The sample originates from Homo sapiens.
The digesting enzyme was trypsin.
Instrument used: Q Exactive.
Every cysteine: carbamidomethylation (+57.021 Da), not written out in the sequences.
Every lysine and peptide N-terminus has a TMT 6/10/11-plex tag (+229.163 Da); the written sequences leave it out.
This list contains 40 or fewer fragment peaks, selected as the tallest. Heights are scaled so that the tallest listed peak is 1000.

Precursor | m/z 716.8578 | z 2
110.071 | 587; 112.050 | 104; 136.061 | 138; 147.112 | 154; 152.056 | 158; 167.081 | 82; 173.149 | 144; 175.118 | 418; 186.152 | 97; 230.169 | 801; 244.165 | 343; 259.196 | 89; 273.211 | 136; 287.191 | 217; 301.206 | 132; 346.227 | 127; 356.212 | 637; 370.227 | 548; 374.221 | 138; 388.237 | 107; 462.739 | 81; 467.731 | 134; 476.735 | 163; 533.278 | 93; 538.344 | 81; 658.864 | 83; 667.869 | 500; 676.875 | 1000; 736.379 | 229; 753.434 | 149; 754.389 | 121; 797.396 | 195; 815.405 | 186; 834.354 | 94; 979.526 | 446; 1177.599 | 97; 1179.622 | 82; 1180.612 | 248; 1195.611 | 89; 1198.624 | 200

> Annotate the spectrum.
m/z 175.12: y(1)
m/z 538.34: y(4)
m/z 753.43: y(6)
m/z 979.53: y(8)
m/z 287.19: b(1)
m/z 356.21: b(2)-H3PO4
m/z 797.40: b(6)-H3PO4
m/z 467.73: b(7)-H3PO4++
m/z 259.20: a(1)
m/z 667.87: precursor-H3PO4++
m/z 110.07: immonium H
m/z 230.17: cleaved tag

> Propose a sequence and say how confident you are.
GS(+79.97)PETNHLIR 99%

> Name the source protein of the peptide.
Cell division cycle-associated protein 2 (CDCA2, Q69YH5), residues 97 to 106.